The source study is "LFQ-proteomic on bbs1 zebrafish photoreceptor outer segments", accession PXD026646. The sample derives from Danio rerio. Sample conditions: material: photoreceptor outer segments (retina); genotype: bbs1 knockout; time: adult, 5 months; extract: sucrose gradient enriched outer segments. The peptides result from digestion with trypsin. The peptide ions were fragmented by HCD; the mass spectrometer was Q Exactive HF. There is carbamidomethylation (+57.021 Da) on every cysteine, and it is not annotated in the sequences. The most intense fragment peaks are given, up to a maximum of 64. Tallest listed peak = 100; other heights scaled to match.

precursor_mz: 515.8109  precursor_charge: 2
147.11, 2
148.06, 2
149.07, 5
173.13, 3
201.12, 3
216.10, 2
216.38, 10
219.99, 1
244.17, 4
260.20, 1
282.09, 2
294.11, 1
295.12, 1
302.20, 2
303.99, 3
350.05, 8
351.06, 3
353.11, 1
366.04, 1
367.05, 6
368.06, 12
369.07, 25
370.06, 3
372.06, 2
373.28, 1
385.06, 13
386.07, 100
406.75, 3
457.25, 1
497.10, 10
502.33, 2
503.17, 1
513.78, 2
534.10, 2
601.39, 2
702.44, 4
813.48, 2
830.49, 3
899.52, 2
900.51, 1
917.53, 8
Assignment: ISQTVEIIK
Reliability: 90%
Matched intensity: 14%
Backbone bonds with an ion: 8 of 8
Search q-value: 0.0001
Taxon: Danio rerio
Neutral mass: 1029.607 Da
Residues whose order the peaks leave open: none
What each peak is:
| m/z | ion |
|---|---|
| 147.11 | y1 |
| 173.13 | a2 |
| 201.12 | b2 |
| 260.20 | y2 |
| 373.28 | y3 |
| 406.75 | y7-H2O++ |
| 502.33 | y4 |
| 601.39 | y5 |
| 702.44 | y6 |
| 813.48 | y7-NH3 |
| 830.49 | y7 |
| 899.52 | y8-H2O |
| 900.51 | y8-NH3 |
| 917.53 | y8 |